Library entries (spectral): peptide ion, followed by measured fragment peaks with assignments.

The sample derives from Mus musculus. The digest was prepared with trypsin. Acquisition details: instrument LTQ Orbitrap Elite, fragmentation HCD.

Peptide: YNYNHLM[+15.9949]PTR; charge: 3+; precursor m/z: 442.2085
119.05 | 496,
129.10 | 609,
136.08 | 10000 <Y immonium>,
147.04 | 715,
157.13 | 348,
159.08 | 575,
173.13 | 296,
175.12 | 691 <y1>,
181.55 | 789,
187.07 | 604,
199.18 | 374,
233.09 | 1638,
244.17 | 679,
250.12 | 984 <a2>,
252.11 | 295 <internal-NH>,
261.09 | 938 <b2-NH3>,
278.11 | 1555 <b2>,
292.17 | 333,
300.16 | 287,
348.71 | 549,
353.70 | 746 <y6-CH4SO^2>,
373.22 | 3320 <y3>,
384.23 | 416,
385.70 | 2291 <y6^2>,
410.73 | 321,
415.18 | 350,
417.20 | 246,
425.26 | 288,
425.70 | 326,
427.20 | 260,
432.74 | 492,
434.21 | 419 <y7-NH3^2>,
436.87 | 459,
437.24 | 258,
456.26 | 906 <y4-CH4SO>,
474.74 | 245,
482.28 | 891,
483.74 | 550,
492.25 | 961 <y8-CH4SO^2>,
507.24 | 342,
515.74 | 972 <y8-NH3^2>,
518.22 | 468,
520.25 | 1354 <y4>,
524.25 | 2842 <y8^2>,
528.26 | 320 <internal-YNHL>,
529.25 | 878,
532.25 | 605,
540.76 | 1698,
549.28 | 1564 <y9-CH4SO^2>,
561.78 | 515,
563.76 | 332,
564.25 | 818,
569.34 | 605 <y5-CH4SO>,
572.27 | 250 <y9-H2O^2>,
572.76 | 3052 <y9-NH3^2>,
581.28 | 4128 <y9^2>,
583.33 | 1825,
605.31 | 776,
633.34 | 1256 <y5>,
696.41 | 706,
706.40 | 481 <y6-CH4SO>,
770.39 | 753 <y6>,
820.44 | 257 <y7-CH4SO>,
884.44 | 255 <y7>
Conf.: 0.99